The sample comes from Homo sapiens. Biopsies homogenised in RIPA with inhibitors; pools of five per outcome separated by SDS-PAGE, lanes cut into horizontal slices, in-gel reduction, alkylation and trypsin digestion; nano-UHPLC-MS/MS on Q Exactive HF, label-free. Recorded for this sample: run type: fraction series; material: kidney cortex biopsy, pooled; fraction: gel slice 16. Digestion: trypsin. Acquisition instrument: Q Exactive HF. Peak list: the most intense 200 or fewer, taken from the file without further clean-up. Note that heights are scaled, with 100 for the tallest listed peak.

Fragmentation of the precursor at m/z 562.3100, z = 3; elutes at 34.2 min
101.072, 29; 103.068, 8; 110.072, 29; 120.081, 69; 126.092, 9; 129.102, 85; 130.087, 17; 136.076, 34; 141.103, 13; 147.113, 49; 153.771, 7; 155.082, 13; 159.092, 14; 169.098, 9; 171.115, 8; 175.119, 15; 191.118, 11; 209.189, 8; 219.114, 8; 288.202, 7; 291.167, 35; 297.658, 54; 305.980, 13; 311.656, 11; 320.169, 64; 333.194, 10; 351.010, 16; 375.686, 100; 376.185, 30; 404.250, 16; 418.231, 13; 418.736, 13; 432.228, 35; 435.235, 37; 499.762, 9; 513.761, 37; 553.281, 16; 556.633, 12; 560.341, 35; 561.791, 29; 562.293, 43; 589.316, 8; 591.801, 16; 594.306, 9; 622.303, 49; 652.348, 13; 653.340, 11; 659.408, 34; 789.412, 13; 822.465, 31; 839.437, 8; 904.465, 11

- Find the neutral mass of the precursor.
  1683.908 Da. Working: subtract the proton mass 1.00728 from the m/z, then multiply by 3.

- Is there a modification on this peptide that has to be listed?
  No modifications to list.

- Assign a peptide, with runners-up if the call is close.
  AERQHQLYVGVLGSK
Est. probability: 99%

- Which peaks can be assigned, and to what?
  y1 +K: 147.113
y3 +GS: 291.167
y4 +L: 404.250
y6 +GV: 560.341
y7 +V: 659.408
y8 +Y: 822.465
b5: 622.303
b5^2+: 311.656
b6^2+ +Q: 375.686
b7^2+ +L: 432.228
b8^2+ +Y: 513.761
b10^2+ +VG: 591.801
y1-H2O: 129.102
y1-NH3: 130.087
a5: 594.306
precursor-NH3^3+: 556.633
imm Q: 101.072
imm H: 110.072
imm Y: 136.076
b6^2+ M+1: 376.185

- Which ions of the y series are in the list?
  y1, y3, y4, y6, y7 and y8.

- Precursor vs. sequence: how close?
  m/z calculated: 562.3092. Resulting error: +1.5 ppm.